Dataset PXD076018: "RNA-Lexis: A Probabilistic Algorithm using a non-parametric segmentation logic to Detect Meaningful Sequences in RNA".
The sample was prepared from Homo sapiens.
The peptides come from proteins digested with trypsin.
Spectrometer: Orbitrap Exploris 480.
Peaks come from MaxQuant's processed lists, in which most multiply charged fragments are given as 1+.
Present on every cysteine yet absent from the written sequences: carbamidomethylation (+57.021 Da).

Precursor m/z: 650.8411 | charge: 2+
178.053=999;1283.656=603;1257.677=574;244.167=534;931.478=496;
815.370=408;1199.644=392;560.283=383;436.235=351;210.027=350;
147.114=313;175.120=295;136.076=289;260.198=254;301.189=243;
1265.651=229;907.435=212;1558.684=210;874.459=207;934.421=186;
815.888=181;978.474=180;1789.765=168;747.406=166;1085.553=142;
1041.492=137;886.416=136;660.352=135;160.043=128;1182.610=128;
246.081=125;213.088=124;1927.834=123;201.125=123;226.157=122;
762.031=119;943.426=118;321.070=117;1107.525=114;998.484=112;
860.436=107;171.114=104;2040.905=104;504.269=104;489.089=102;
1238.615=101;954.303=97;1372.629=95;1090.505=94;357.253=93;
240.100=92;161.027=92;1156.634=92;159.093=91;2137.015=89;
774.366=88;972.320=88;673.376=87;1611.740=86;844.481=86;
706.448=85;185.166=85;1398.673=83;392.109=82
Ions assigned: 147.11 = y1+ +K, 260.20 = y2+ +I, 504.27 = y4+ +ED, 874.46 = y8+, 931.48 = y9+ +G, 1199.64 = y11+ +PK[+43.0058], 1041.49 = b10+, 1085.55 = y10-NH3+, 1182.61 = y11-NH3+, 171.11 = a2+
Rank 1: TPK[+43.0058]GPSSVEDIK
Probability correct: 0.80
Other contenders: [+43.0058]-TPKGPSSVEDIK (0.05)
Taxon: Homo sapiens